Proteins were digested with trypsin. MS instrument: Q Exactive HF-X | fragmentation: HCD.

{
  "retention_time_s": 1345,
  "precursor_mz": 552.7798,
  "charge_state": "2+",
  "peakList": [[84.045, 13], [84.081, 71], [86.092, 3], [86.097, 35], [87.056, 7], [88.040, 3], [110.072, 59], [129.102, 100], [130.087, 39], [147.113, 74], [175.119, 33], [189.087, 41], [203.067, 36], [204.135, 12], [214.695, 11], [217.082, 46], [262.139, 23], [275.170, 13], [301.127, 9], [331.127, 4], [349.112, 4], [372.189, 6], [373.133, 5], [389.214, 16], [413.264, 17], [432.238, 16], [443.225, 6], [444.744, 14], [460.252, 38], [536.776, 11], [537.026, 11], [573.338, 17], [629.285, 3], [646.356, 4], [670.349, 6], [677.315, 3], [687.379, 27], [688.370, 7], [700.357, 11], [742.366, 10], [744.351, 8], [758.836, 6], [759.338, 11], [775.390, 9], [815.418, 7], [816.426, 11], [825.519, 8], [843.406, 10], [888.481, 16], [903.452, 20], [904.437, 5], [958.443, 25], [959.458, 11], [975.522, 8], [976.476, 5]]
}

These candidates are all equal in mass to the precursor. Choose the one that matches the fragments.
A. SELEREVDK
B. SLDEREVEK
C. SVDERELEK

A, that is, SELEREVDK.

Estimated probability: 0.99
Annotation:
129.102,y(1)-H2O
147.113,y(1)
84.081,Imm-K-NH3
217.082,b(2)
189.087,a(2)
130.087,y(1)-NH3
86.097,Imm-L/I
958.443,b(8)
262.139,y(2)
888.481,y(7)
444.744,y(7)(2+)
84.045,Imm-E-H2O
843.406,b(7)
775.390,y(6)
744.351,b(6)
646.356,y(5)
88.040,Imm-D
Probably mixed in: SDSENLANAGK, charge 2, m/z 553.26; its peaks: b(2) 203.067, y(2) 204.135, y(3) 275.170, y(4) 389.214, y(5) 460.252, y(6) 573.338, y(7) 687.379, y(8) 816.426, y(9) 903.452